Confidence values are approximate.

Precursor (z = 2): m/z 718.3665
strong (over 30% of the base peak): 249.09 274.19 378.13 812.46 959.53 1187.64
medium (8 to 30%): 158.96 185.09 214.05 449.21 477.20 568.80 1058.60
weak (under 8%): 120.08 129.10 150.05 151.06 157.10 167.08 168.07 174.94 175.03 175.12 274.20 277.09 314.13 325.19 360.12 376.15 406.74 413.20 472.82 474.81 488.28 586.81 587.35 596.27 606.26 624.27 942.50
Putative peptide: TM[+15.9949]EVFPQVVDVR - 99%
Modified residues: oxidation on M2
Formula: C63H102N16O20S
Calculated mass: 1434.7177 Da
Error: +0.5 ppm
Intensity explained: 82%
Species: Nitrososphaera viennensis
Observed mass: 1434.718 Da
Peak assignments: 812.46 y7 | 959.53 y8 | 274.19 y2 | 249.09 b2 | 378.13 b3 | 1187.64 y10 | 477.20 b4 | 1058.60 y9 | 449.21 a4 | 185.09 b2-CH4SO | 376.15 M[+15.9949]EV internal | 175.12 y1 | 314.13 b3-CH4SO | 360.12 b3-H2O | 413.20 b4-CH4SO | 488.28 y4 | 942.50 y8-NH3 | 120.08 imm(F) | 277.09 M[+15.9949]E internal | 325.19 PQV internal | 596.27 a5 | 624.27 b5 | 406.74 y7^2+ | 587.35 y5 | 606.26 b5-H2O

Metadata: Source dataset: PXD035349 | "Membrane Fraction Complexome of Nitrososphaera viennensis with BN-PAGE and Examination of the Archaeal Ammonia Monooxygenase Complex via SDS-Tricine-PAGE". The sample material stems from Nitrososphaera viennensis EN76. The sample: strain: EN76; material: membrane fraction; medium: freshwater medium with ammonium chloride and pyruvate; setting: continuous bioreactor culture; extract: n-dodecyl-beta-D-maltoside solubilised membrane proteins, gel bands. Proteolysis was carried out with trypsin. The instrument in this experiment was Q Exactive HF. The peak lists were processed by MaxQuant, which moves fragments of known charge to their 1+ m/z.